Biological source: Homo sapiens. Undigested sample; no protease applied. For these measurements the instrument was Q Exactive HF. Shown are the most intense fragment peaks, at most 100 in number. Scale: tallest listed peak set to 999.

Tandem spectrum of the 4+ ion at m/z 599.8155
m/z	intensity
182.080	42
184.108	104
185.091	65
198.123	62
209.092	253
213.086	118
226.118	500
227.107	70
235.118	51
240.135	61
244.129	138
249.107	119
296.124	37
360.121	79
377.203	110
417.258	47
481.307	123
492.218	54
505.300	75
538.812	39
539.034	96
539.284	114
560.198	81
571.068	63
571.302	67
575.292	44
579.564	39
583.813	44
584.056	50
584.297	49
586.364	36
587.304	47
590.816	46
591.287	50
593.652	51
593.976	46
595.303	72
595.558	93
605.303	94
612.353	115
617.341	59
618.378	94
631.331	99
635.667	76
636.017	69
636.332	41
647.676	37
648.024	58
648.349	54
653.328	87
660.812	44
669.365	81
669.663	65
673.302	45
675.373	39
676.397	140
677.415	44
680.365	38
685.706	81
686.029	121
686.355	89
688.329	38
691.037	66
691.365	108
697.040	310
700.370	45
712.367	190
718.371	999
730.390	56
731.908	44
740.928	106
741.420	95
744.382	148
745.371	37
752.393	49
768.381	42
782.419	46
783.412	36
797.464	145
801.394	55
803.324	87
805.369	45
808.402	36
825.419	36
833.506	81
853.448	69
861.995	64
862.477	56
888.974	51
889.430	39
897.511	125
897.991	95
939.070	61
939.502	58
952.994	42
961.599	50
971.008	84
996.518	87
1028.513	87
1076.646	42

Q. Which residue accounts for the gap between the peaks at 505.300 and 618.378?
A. With a residue mass of 113.084, leucine or isoleucine (L/I) matches the gap of 113.078.

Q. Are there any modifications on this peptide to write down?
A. Yes, the peptide is modified: oxidation on M5.

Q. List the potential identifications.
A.
1. DKPDM[+15.9949]AEIEKFDKSKLKKTE | very high

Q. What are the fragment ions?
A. 249.11 (y2) | 377.20 (y3) | 505.30 (y4) | 618.38 (y5) | 833.51 (y7) | 417.26 (y7^2+) | 961.60 (y8) | 481.31 (y8^2+) | 1076.65 (y9) | 538.81 (y9^2+) | 612.35 (y10^2+) | 676.40 (y11^2+) | 740.93 (y12^2+) | 797.46 (y13^2+) | 862.00 (y14^2+) | 897.51 (y15^2+) | 971.01 (y16^2+) | 647.68 (y16^3+) | 686.03 (y17^3+) | 718.37 (y18^3+) | 539.03 (y18^4+) | 244.13 (b2) | 803.32 (b7) | 660.81 (b11^2+) | 631.33 (b16^3+) | 731.91 (y12-H2O^2+) | 888.97 (y15-NH3^2+) | 226.12 (b2-H2O) | 227.11 (b2-NH3) | 583.81 (p-CH4SO^4+) | 595.30 (p-H2O^4+) | 595.56 (p-NH3^4+) | 185.09 (int PD-CO) | 213.09 (int PD) | 360.12 (int PDM[+15.9949]) | 560.20 (int PDM[+15.9949]AE) | 539.28 (y18^4+ isotope)